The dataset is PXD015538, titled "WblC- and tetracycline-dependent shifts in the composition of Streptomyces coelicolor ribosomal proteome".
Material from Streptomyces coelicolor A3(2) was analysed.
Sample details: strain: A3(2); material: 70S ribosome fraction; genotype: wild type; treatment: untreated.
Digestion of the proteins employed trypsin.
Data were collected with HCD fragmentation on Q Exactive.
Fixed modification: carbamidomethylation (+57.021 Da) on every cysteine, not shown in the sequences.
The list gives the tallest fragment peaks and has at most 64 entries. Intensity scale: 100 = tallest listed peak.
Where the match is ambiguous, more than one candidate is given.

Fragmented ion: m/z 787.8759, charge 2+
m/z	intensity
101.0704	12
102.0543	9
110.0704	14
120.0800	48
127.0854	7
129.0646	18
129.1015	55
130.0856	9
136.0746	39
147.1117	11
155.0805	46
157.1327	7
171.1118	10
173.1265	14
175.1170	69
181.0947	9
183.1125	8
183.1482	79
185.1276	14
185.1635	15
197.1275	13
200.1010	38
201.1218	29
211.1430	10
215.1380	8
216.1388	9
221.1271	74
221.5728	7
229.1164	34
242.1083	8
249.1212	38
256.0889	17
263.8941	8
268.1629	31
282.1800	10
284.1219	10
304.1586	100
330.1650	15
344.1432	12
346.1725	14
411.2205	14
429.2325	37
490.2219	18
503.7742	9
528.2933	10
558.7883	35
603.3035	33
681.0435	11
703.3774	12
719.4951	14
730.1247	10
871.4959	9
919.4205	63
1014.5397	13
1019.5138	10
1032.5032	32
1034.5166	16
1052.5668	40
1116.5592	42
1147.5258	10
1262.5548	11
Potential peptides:
  AGALDDLGCVLADER - 99%
Chemical formula: C64H107N19O25S
Error: -2.1 ppm
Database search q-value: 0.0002
Protein match: Glycerol dehydrogenase (SCO6754, Q9X7U9)
Location: 5-19
Taxon: Streptomyces coelicolor
Neutral mass: 1573.737 Da
Ions assigned: {"a2": 101.0704, "imm. E": 102.0543, "b2": 129.0646, "y1": 175.1170, "b3": 200.1010, "y2": 304.1586, "internal LDD": 344.1432, "y4": 490.2219, "y5": 603.3035, "y8": 919.4205, "y9": 1032.5032, "y10": 1147.5258, "y11": 1262.5548}